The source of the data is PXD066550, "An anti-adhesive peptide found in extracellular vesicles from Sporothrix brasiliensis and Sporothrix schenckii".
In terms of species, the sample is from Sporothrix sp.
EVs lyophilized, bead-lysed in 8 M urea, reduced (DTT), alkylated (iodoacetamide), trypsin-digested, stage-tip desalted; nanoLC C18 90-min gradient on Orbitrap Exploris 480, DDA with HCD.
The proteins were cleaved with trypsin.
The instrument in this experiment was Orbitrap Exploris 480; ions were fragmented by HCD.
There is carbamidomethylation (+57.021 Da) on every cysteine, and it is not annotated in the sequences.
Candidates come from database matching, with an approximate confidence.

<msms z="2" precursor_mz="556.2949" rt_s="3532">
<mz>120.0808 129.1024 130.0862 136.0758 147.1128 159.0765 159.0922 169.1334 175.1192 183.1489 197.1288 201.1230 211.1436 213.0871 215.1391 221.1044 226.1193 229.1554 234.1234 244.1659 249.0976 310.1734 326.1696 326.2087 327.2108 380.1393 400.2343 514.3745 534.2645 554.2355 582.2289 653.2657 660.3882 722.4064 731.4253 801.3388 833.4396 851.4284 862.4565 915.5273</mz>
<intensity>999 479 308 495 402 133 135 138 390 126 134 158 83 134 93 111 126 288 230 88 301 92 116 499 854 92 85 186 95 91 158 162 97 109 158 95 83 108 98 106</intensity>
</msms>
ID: NFQVEYAIK
Confidence in the match: 90%
Close rivals: -
Formula: C52H78N12O15
Calculated monoisotopic mass: 1110.5710 Da
Bonds covered: 2 of 8
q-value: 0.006
Observed mass: 1110.575 Da
Order not shown by the fragments: N1-Q3, V4-I8
Peak labels: 120.0808 = F immonium, 136.0758 = Y immonium, 129.1024 = y1-H2O, 147.1128 = y1, 130.0862 = y1-NH3, 234.1234 = a2, 722.4064 = y6, 833.4396 = y7-NH3